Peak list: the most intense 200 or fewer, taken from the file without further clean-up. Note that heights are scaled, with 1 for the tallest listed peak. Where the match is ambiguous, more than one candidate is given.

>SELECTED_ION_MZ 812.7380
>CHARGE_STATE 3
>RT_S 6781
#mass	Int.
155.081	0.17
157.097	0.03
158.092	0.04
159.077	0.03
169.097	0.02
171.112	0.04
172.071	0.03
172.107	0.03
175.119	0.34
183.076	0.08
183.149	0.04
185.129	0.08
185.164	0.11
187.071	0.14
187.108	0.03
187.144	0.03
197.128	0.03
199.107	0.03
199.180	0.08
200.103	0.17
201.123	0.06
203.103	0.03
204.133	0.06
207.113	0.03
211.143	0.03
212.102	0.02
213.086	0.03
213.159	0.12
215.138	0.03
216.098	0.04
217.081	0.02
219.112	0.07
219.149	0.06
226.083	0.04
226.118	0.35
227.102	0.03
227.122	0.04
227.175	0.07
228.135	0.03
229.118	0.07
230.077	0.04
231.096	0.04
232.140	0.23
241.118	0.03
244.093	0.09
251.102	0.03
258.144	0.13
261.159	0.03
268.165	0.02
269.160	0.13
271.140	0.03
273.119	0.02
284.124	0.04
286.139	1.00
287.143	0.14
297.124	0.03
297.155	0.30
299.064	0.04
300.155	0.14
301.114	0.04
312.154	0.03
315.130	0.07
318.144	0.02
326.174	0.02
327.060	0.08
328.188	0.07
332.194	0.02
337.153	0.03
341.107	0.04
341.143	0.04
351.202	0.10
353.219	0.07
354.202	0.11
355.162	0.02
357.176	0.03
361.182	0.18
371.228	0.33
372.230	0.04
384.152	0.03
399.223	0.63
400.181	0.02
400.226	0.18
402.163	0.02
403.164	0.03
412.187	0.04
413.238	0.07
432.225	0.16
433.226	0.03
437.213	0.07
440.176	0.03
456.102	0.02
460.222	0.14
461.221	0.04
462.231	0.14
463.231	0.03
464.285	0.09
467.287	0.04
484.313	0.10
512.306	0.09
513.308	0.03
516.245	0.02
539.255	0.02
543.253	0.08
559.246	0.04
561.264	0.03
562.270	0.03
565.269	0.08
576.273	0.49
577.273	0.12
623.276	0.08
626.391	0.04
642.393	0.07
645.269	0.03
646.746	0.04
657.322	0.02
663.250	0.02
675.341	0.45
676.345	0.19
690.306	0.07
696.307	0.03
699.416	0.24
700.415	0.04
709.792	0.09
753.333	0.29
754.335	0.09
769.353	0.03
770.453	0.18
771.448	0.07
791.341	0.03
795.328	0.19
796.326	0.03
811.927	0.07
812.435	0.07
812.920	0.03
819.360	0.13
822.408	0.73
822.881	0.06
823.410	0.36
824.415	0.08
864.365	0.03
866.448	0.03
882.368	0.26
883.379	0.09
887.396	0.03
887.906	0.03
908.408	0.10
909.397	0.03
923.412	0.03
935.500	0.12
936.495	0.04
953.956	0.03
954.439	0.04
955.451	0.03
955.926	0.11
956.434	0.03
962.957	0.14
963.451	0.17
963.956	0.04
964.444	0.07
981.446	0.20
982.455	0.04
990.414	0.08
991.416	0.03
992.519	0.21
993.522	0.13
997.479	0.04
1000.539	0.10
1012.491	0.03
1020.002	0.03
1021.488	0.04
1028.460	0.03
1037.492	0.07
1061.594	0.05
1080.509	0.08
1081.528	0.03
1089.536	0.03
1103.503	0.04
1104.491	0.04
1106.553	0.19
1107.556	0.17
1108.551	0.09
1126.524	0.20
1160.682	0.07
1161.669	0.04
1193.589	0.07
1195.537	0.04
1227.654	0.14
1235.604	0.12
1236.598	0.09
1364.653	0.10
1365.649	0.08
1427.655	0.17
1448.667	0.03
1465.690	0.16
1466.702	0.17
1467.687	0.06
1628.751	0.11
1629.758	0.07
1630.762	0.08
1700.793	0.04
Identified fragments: 175.119 y1 +R | 232.140 y2 +G | 361.182 y3 +E | 462.231 y4 +T | 576.273 y5 +N | 675.341 y6 +V | 822.408 y7 +F | 935.500 y8 +L | 992.519 y9 +G | 1106.553 y10 +N | 1235.604 y11 +E | 1364.653 y12 +E | 1465.690 y13 +T | 1628.751 y14 +Y | 962.957 y18^2 | 187.071 b2 +AD | 286.139 b3 +V | 399.223 b4 +I | 512.306 b5 +L | 158.092 y1-NH3 | 559.246 y5-NH3 | 1089.536 y10-NH3 | 1448.667 y13-NH3 | 953.956 y18-H2O^2 | 954.439 y18-NH3^2 | 1427.655 b14-NH3 | 159.077 a2 | 258.144 a3 | 371.228 a4 | 484.313 a5 | 155.081 int(PG) | 171.112 int(GL) | 172.071 int(NG) | 183.149 int(LP-CO) | 185.164 int(VI-CO) | 199.180 int(IL-CO) | 200.103 int(GAA) | 203.103 int(TE-CO) | 211.143 int(LP) | 213.086 int(TE-H2O) | 213.159 int(VI) | 216.098 int(NT) | 226.083 int(EN-H2O) | 226.118 int(PGA) | 227.175 int(IL) | 231.096 int(TE) | 244.093 int(EN) | 261.159 int(LF) | 268.165 int(LPG) | 297.155 int(PGAA) | 301.114 int(ENG) | 328.188 int(DVI) | 402.163 int(NTEG) | 432.225 int(NGLF) | 460.222 int(PGAAY) | 561.264 int(PGAAYT) | 227.122 int(PGA) isotope | 287.143 b3 isotope | 372.230 a4 isotope | 400.226 b4 isotope | 433.226 int(NGLF) isotope | 461.221 int(PGAAY) isotope | 463.231 y4 isotope | 513.308 b5 isotope | 577.273 y5 isotope | 676.345 y6 isotope | 823.410 y7 isotope | 824.415 y7 2nd isotope | 936.495 y8 isotope | 963.451 y18^2 isotope | 963.956 y18^2 2nd isotope | 993.522 y9 isotope | 1107.556 y10 isotope | 1108.551 y10 2nd isotope | 1236.598 y11 isotope | 1365.649 y12 isotope | 1466.702 y13 isotope | 1629.758 y14 isotope | 1630.762 y14 2nd isotope
Best hit: ADVILPGAAYTEENGLFVNTEGR [confident]
Mods: none; Chemical formula: C107H166N28O37; Error: -1.9 ppm; Share of listed intensity explained: 61%; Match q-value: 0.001; Species: Ruegeria pomeroyi; Stretches of unproven order: A1-D2, P6-A9

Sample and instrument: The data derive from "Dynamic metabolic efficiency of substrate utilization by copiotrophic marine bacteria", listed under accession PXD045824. Species in the dataset: Alteromonas macleodii and Ruegeria pomeroyi DSS-3. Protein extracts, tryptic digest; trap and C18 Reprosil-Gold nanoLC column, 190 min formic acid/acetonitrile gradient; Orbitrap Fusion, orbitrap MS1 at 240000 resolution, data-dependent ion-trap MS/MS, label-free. Experimental condition: strain: DSS-3; material: cells; medium: acetate. Digestion of the proteins employed trypsin. Acquisition instrument: Orbitrap Fusion.